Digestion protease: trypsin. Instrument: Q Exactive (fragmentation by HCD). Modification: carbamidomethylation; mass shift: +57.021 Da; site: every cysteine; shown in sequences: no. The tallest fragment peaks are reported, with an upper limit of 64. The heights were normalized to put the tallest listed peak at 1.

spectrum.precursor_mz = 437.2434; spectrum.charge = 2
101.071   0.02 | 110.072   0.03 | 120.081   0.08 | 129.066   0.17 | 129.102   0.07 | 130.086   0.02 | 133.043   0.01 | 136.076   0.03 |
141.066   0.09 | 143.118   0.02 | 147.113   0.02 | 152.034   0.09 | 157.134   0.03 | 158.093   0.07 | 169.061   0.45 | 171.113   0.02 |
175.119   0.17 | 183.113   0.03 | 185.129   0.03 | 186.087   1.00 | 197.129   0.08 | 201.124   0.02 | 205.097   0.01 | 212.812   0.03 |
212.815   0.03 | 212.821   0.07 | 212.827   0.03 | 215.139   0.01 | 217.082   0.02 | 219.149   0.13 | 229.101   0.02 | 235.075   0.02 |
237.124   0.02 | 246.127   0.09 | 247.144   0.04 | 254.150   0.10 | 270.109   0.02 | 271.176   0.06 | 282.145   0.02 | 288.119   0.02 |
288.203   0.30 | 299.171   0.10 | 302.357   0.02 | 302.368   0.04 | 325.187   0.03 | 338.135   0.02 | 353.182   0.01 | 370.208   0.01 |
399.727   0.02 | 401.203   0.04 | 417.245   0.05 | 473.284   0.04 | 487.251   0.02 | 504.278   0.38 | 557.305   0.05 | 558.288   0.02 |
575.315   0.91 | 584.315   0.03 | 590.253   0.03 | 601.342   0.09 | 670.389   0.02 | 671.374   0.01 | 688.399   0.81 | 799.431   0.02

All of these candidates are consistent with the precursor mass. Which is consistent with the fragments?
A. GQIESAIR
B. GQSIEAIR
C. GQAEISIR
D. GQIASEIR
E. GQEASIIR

The answer is D. Matched b and y ions by option: 6 for A, 4 for B, 4 for C, 9 for D and 4 for E.

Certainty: high, 99%
Assignments:
175.12	y1
288.20	y2
417.25	y3
504.28	y4
575.32	y5
688.40	y6
186.09	b2
299.17	b3
370.21	b4
487.25	y4-NH3
557.31	y5-H2O
558.29	y5-NH3
670.39	y6-H2O
671.37	y6-NH3
799.43	y7-NH3
399.73	y7-H2O^2
169.06	b2-NH3
282.15	b3-NH3
353.18	b4-NH3
158.09	a2
271.18	a3
157.13	internal IA-CO
185.13	internal IA
217.08	internal SE
270.11	internal ASE-H2O
288.12	internal ASE
401.20	internal IASE
101.07	immonium Q